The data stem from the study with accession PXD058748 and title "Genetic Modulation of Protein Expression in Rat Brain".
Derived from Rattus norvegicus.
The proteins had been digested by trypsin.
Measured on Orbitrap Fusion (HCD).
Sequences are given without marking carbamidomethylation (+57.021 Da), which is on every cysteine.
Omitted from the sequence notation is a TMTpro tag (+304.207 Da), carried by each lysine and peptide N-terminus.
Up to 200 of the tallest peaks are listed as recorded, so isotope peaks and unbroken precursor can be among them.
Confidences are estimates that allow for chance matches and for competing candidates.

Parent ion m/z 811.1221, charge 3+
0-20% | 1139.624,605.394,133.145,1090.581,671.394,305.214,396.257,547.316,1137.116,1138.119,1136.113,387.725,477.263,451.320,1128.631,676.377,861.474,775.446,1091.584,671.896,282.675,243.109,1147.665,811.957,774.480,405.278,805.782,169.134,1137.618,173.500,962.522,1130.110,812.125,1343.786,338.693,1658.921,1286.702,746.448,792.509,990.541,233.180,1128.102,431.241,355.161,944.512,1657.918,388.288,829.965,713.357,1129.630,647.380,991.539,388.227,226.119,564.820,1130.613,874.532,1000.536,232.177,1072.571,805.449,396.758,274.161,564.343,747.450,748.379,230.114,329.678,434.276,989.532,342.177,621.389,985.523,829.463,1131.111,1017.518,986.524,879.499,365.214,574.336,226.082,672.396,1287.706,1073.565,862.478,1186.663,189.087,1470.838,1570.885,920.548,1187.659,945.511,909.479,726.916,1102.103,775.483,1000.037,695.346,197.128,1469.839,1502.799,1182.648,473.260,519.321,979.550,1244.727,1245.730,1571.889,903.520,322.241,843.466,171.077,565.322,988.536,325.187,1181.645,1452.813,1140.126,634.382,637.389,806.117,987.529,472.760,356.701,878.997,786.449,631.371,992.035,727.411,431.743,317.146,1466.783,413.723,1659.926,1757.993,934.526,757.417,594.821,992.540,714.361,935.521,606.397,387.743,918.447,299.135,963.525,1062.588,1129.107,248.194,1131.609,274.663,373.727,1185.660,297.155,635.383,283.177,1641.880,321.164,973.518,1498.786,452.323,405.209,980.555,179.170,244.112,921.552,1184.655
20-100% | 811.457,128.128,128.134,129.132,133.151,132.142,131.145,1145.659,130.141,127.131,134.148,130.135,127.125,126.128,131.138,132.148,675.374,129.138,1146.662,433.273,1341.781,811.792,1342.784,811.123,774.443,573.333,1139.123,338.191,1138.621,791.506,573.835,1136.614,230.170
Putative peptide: QNQVSTQPVPQEPSRK (99%)
Elemental formula: C92[13C]14H177N27[15N]4O33
Precursor mass error: -1.3 ppm
Share of listed intensity explained: 73%
Bond coverage: 12 of 15
Order not fixed by the main ion series: P10-Q11, P13-R15
Fragment ions: 128.13 (reporter ion); 128.13 (reporter ion); 129.13 (reporter ion); 133.15 (reporter ion); 132.14 (reporter ion); 131.15 (reporter ion); 1145.66 (y(7)); 130.14 (reporter ion); 127.13 (reporter ion); 134.15 (reporter ion); 130.14 (reporter ion); 127.13 (reporter ion); 126.13 (reporter ion); 131.14 (reporter ion); 132.15 (reporter ion); 675.37 (b(3)); 129.14 (reporter ion); 1146.66 (y(7) 13C); 433.27 (b(1)); 1341.78 (y(9)); 1342.78 (y(9) 13C); 811.12 (prec(3+)); 774.44 (b(4)); 573.33 (y(7)(2+)); 791.51 (y(4)); 573.84 (y(7)(2+) 13C); 133.15 (reporter ion); 1090.58 (b(7)); 671.39 (y(9)(2+)); 305.21 (intact tag); 396.26 (y(4)(2+)); 547.32 (b(2)); 451.32 (y(1)); 1128.63 (y(7)-NH3); 676.38 (b(3) 13C); 861.47 (b(5)); 775.45 (b(4) 13C); 1091.58 (b(7) 13C); 671.90 (y(9)(2+) 13C); 243.11 (int. NQ); 1147.67 (y(7) 13C2); 774.48 (y(4)-NH3); 405.28 (a(1)); 805.78 (prec-NH3(3+) 13C); 169.13 (int. PV-CO); 962.52 (b(6)); 1343.79 (y(9) 13C2); 1658.92 (y(12) 13C); 1286.70 (b(9)); 746.45 (a(4)); 792.51 (y(4) 13C); 355.16 (int. PQE); 944.51 (b(6)-H2O); 1657.92 (y(12)); 829.97 (y(12)(2+) 13C); 1129.63 (y(7)-NH3 13C); 647.38 (a(3)); 226.12 (int. QP); 564.82 (y(7)-NH3(2+)); 1072.57 (b(7)-H2O); 805.45 (prec-NH3(3+)); 396.76 (y(4)(2+) 13C); 747.45 (a(4) 13C); 230.11 (int. TQ); 434.28 (b(1) 13C); 342.18 (int. NQV); 829.46 (y(12)(2+)); 879.50 (y(13)(2+) 13C); 574.34 (y(7)(2+) 13C2); 672.40 (y(9)(2+) 13C2); 1287.71 (b(9) 13C); 1073.57 (b(7)-H2O 13C); 862.48 (b(5) 13C); 189.09 (int. ST); 1470.84 (y(10) 13C); 1570.89 (y(11)); 920.55 (y(5)); 945.51 (b(6)-H2O 13C); 726.92 (y(10)-NH3(2+)); 775.48 (y(4)-NH3 13C); 695.35 (int. PQEPSR); 197.13 (int. PV); 1469.84 (y(10)); 519.32 (a(2)); 1244.73 (y(8)); 1245.73 (y(8) 13C); 1571.89 (y(11) 13C); 903.52 (y(5)-NH3); 843.47 (b(5)-H2O); 171.08 (int. ST-H2O); 565.32 (y(7)-NH3(2+) 13C); 325.19 (int. QPV); 1452.81 (y(10)-NH3); 806.12 (prec-NH3(3+) 13C2); 879.00 (y(13)(2+)); 727.41 (y(10)-NH3(2+) 13C); 317.15 (int. STQ); 1659.93 (y(12) 13C2); 934.53 (a(6)); 757.42 (b(4)-NH3); 935.52 (a(6) 13C); 387.74 (y(4)-NH3(2+)); 299.14 (int. STQ-H2O); 963.53 (b(6) 13C); 1062.59 (a(7)); 452.32 (y(1) 13C); 244.11 (int. NQ 13C); 921.55 (y(5) 13C)